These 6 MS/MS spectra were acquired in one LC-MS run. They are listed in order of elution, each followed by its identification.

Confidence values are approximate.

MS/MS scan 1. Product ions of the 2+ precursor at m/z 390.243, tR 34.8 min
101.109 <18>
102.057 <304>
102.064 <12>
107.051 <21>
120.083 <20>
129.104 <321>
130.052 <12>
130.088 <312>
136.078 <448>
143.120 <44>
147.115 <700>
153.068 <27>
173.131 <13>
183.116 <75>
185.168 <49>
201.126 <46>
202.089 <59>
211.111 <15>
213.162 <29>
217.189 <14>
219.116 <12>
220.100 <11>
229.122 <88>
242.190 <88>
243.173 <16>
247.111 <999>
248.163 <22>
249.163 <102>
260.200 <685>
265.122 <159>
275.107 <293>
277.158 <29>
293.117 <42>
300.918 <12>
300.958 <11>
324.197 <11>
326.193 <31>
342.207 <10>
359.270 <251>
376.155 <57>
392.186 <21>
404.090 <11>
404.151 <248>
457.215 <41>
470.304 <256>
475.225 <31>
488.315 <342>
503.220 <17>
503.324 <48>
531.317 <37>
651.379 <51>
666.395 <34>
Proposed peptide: IYAALTK
Est. probability: 90%
Other contenders: none
From protein: DNA-binding response regulator (lytT, A0A1D2LYM7)
Location: 108-114
Order not fixed by the main ion series: A3-L5
Labelled peaks: 147.115 = y1, 248.163 = y2, 503.324 = y5, 666.395 = y6, 277.158 = b2, 129.104 = y1-H2O, 130.088 = y1-NH3, 249.163 = a2, 101.109 = imm. K, 136.078 = imm. Y

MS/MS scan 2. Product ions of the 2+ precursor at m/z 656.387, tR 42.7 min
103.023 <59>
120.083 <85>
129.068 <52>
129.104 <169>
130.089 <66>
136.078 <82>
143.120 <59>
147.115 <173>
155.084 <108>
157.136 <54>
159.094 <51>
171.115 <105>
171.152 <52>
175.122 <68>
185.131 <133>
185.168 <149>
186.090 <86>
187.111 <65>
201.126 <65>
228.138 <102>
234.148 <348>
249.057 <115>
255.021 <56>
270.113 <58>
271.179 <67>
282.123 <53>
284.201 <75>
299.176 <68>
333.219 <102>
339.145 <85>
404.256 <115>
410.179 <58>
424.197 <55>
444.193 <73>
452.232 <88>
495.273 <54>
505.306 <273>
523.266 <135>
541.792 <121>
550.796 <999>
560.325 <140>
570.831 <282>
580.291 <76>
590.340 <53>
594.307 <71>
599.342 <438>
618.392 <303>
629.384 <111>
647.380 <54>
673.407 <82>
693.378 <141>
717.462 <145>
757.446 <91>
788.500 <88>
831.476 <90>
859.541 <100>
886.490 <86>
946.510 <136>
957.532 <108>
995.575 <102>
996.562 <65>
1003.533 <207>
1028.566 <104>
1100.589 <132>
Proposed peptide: LAVAAEQGGAVGIR
Est. probability: 90%
Other contenders: none
From protein: Putative N-acetylmannosamine-6-phosphate 2-epimerase (nanE, A0A1D2KAI5)
Location: 34-47
Order not fixed by the main ion series: L1-A2, G8-I13
Labelled peaks: 175.122 = y1, 629.384 = y7, 757.446 = y8, 886.490 = y9, 957.532 = y10, 1028.566 = y11, 185.131 = b2, 284.201 = b3, 271.179 = y2-NH3, 157.136 = a2, 647.380 = precursor-H2O²⁺
Probable co-eluting peptide: LVPGDGTITINGR [z=2] - 560.325 = y5, 673.407 = y6, 946.510 = y9, 1003.533 = y10, 1100.589 = y11

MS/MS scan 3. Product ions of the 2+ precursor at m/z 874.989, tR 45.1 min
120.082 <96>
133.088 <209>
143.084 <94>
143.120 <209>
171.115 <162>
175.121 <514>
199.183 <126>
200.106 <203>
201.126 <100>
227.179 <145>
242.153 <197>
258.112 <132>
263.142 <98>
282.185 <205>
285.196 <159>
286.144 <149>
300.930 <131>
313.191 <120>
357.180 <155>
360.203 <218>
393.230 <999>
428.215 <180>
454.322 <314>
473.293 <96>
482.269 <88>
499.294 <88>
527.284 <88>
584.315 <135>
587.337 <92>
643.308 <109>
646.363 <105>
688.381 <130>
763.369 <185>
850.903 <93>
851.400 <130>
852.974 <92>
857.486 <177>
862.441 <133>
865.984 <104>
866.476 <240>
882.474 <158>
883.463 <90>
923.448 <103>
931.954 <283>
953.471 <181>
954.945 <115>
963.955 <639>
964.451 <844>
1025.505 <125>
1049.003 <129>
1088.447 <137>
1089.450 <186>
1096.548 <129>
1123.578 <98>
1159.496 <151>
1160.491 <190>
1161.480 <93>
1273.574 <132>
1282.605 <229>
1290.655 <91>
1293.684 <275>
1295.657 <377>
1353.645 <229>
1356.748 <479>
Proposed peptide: IIARPYLGTNAADFAR
Est. probability: 90%
Other contenders: none
From protein: Phosphopentomutase (deoB, A0A1D2KBN2)
Location: 195-210
Order not fixed by the main ion series: A3-R4, P5-D13, F14-A15
Labelled peaks: 175.121 = y1, 393.230 = y3, 1295.657 = y12, 227.179 = b2, 454.322 = b4, 1356.748 = b13, 199.183 = a2, 865.984 = precursor-H2O²⁺, 866.476 = precursor-NH3²⁺, 258.112 = AAD internal, 120.082 = imm. F

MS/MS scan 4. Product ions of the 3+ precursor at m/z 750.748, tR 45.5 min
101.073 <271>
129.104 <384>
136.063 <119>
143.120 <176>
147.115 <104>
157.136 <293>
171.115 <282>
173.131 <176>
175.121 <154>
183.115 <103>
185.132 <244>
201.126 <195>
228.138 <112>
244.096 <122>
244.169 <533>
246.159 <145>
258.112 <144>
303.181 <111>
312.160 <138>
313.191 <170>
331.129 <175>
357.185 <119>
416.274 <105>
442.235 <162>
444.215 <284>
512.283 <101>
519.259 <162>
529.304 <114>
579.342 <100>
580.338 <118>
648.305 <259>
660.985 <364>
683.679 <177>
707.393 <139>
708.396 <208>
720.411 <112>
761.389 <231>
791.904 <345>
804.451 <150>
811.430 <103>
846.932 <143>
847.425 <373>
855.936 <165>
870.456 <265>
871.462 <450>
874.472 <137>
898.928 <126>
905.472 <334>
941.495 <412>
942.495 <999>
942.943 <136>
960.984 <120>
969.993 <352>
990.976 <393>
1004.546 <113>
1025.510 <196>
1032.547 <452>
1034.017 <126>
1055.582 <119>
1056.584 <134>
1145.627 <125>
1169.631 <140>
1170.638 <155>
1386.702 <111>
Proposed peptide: KNPATMPAPVGEYSHVTIIPK
Est. probability: 90%
Other contenders: none
From protein: RidA family protein (CNY62_07760, A0A1D2LKI5)
Location: 7-27
Order not fixed by the main ion series: K1-N2, P3-T5, P7-A8, P9-E12, Y13-I19
Labelled peaks: 147.115 = y1, 244.169 = y2, 529.304 = y9²⁺, 720.411 = y13²⁺, 804.451 = y15²⁺, 1004.546 = y19²⁺, 512.283 = b5, 811.430 = b8, 129.104 = y1-H2O, 1169.631 = y10-NH3, 1170.638 = y10-NH3 iso1
Probable co-eluting peptide: LAQEVQGNEHISALIESEQR [z=3] - 175.121 = y1, 185.132 = b2, 303.181 = y2, 313.191 = b3, 442.235 = b4, 519.259 = y4, 648.305 = y5, 761.389 = y6, 874.472 = y7, 1032.547 = y9, 1145.627 = y10

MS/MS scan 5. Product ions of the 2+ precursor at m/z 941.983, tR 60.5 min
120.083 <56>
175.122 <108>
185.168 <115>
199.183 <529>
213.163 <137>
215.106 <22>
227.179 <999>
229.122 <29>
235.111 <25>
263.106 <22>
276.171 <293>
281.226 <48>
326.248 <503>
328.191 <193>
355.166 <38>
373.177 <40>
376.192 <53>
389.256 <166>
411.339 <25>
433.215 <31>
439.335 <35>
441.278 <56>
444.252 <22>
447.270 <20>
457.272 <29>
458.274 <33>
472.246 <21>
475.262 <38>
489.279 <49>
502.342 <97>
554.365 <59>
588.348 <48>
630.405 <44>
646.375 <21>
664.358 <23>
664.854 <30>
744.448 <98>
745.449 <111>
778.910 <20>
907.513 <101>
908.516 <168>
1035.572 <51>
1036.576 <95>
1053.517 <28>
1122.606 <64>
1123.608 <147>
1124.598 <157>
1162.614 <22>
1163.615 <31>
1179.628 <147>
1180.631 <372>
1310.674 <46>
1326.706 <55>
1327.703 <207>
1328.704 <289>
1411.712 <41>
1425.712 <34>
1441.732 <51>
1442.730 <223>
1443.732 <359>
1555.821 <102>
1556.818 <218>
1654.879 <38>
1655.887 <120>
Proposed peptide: DVTGVTSVATYVEDIEGK
Est. probability: 90%
Other contenders: none
Order not fixed by the main ion series: D1-V2, T3-G4, S7-A9, T10-K18
Labelled peaks: 1053.517 = y9, 1310.674 = y12, 1411.712 = y13, 215.106 = b2, 373.177 = b4, 472.246 = b5, 355.166 = b4-H2O, 444.252 = a5
Probable co-eluting peptide: IIVLDFGSQYNQLITR [z=2] - 175.122 = y1, 227.179 = b2, 276.171 = y2, 326.248 = b3, 389.256 = y3, 439.335 = b4, 502.342 = y4, 554.365 = b5, 630.405 = y5, 744.448 = y6, 907.513 = y7, 1035.572 = y8, 1122.606 = y9, 1179.628 = y10, 1326.706 = y11, 1441.732 = y12

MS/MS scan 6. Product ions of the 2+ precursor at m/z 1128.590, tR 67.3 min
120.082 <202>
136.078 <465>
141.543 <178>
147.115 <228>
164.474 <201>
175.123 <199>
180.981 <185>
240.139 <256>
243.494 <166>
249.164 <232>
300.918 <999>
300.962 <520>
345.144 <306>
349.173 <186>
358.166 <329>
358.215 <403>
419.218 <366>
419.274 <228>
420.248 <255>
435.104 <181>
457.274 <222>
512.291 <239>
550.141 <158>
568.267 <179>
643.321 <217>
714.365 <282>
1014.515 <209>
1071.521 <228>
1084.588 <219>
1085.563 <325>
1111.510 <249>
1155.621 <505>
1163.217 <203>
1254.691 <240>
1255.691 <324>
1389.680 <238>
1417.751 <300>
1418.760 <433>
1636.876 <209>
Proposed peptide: YLSQEFAYVAASVLAMHDIK
Est. probability: 90%
Other contenders: none
Order not fixed by the main ion series: Y1-A7, A11-L14, H17-I19
Labelled peaks: 147.115 = y1, 512.291 = y4, 643.321 = y5, 714.365 = y6, 1084.588 = y10, 1155.621 = y11, 1254.691 = y12, 1417.751 = y13, 249.164 = a2, 345.144 = SQE internal, 120.082 = imm. F, 136.078 = imm. Y, 1255.691 = y12 iso1, 1418.760 = y13 iso1

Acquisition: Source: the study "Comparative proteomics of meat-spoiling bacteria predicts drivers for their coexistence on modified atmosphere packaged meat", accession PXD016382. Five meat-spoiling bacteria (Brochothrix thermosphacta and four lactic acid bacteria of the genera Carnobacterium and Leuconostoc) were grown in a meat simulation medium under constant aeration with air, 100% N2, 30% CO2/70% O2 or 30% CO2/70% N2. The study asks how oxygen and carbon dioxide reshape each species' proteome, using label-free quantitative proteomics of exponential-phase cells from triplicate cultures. Conditions of this sample: material: bacterial cells; medium: meat simulation medium; time: exponential growth phase. The proteins underwent trypsin digestion. Run on Q Exactive HF-X, fragmented with HCD.